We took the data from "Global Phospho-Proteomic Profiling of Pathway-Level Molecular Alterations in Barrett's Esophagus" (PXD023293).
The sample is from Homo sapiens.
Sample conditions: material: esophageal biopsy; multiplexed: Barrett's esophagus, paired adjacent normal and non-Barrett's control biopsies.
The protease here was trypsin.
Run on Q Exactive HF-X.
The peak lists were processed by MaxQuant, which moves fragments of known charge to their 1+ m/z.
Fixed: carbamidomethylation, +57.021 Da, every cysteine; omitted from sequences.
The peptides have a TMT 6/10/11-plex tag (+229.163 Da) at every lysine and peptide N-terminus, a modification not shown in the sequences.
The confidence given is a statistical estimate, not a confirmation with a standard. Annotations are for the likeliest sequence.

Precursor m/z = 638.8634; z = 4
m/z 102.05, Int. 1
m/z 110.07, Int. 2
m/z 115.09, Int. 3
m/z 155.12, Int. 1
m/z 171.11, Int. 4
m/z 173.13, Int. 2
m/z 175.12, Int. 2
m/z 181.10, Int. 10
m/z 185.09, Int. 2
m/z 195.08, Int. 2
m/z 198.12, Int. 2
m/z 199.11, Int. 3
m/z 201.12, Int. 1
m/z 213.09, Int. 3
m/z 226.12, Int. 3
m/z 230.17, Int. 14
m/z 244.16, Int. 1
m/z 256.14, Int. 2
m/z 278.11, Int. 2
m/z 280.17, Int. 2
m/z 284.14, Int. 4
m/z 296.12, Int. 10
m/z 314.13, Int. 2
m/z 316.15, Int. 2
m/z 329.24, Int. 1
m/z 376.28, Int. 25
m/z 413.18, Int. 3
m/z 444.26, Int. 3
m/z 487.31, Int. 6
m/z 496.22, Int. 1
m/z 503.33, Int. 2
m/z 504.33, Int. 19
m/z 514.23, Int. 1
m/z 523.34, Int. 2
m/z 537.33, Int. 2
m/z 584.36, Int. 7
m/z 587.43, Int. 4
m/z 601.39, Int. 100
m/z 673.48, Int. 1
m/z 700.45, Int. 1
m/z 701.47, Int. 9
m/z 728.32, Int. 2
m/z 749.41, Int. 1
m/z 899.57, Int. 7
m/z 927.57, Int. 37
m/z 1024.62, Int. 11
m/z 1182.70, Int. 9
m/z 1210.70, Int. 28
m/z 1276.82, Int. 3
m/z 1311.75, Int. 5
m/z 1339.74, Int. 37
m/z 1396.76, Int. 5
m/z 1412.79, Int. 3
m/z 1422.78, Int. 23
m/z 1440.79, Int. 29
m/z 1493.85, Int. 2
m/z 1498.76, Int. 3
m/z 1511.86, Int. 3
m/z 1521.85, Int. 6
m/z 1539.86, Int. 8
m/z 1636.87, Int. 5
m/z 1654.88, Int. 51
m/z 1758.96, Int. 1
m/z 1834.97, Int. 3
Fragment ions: {"immonium E": 102.05, "int PT-CO": 171.11, "int TV-CO": 173.13, "int PT-H2O": 181.10, "int DP-CO": 185.09, "int PQ-CO": 198.12, "int PT": 199.11, "int TV": 201.12, "int DP": 213.09, "int PQ": 226.12, "whole tag": 230.17, "y2-NH3++": 244.16, "int PW-CO": 256.14, "int PW": 284.14, "int DPT-H2O": 296.12, "int DPT": 314.13, "int TVD": 316.15, "y1": 376.28, "int EPW": 413.18, "y2-NH3": 487.31, "y2": 504.33, "int PWET": 514.23, "y3-NH3": 584.36, "b1": 587.43, "y3": 601.39, "a2": 673.48, "y4": 700.45, "b2": 701.47, "int PWETVD": 728.32, "a4": 899.57, "b4": 927.57, "b5": 1024.62, "a6": 1182.70, "b6": 1210.70, "a7": 1311.75, "b7": 1339.74, "a8": 1412.79, "b8-H2O": 1422.78, "b8": 1440.79, "a9": 1511.86, "b9-H2O": 1521.85, "b9": 1539.86, "b10-H2O": 1636.87, "b10": 1654.88, "b12-H2O": 1834.97}
Possible identities:
1. KNPEPWETVDPTVPQK, 0.99
Precursor error: -0.4 ppm
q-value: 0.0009
Organism: Homo sapiens
Observed mass: 2551.424 Da